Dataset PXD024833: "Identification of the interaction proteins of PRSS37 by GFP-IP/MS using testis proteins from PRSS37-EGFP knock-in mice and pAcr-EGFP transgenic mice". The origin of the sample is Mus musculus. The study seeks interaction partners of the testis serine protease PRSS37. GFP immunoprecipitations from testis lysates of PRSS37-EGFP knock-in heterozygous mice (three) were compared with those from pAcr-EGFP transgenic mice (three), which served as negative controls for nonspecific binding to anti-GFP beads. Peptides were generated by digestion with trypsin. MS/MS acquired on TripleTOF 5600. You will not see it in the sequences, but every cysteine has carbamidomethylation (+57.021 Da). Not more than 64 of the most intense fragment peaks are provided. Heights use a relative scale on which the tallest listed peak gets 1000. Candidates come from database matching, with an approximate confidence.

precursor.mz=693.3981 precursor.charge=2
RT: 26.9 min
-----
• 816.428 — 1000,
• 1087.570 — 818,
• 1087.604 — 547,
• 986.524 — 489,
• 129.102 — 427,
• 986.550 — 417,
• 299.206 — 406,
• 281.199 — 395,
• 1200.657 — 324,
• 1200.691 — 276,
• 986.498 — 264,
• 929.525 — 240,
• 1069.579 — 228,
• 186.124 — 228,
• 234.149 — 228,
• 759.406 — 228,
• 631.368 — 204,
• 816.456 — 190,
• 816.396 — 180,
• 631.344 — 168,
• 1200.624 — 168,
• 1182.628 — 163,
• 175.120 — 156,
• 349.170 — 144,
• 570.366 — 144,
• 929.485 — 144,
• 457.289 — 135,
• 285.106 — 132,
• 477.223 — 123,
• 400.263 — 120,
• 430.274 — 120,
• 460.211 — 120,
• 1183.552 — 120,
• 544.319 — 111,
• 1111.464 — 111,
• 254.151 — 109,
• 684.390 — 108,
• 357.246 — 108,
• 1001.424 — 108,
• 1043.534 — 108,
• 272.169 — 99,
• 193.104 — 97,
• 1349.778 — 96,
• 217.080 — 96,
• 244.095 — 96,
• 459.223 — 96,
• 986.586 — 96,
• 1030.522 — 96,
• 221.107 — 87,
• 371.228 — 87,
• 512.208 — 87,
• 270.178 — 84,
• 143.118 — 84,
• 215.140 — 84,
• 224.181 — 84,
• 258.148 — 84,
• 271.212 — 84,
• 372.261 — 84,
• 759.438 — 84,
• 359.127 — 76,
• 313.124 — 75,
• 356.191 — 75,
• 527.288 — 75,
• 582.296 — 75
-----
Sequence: GKLTGLGQSNAALR 0.99
Modified residues: none | Theoretical neutral mass: 1384.7787 Da | Error: +2.2 ppm | Matched intensity: 47% | Organism: Mus musculus | Neutral mass: 1384.782 Da | Order taken from the database: G1-K2, A11-L13
Assignments: 175.120 y1, 430.274 y4, 544.319 y5, 631.344 y6, 759.406 y7, 816.428 y8, 929.525 y9, 986.550 y10, 1087.570 y11, 1200.657 y12, 186.124 b2, 299.206 b3, 400.263 b4, 570.366 b6, 527.288 y5-NH3, 1069.579 y11-H2O, 281.199 b3-H2O, 271.212 a3, 372.261 a4, 684.390 prec-H2O^2, 215.140 int(LT), 356.191 int(GLGQ)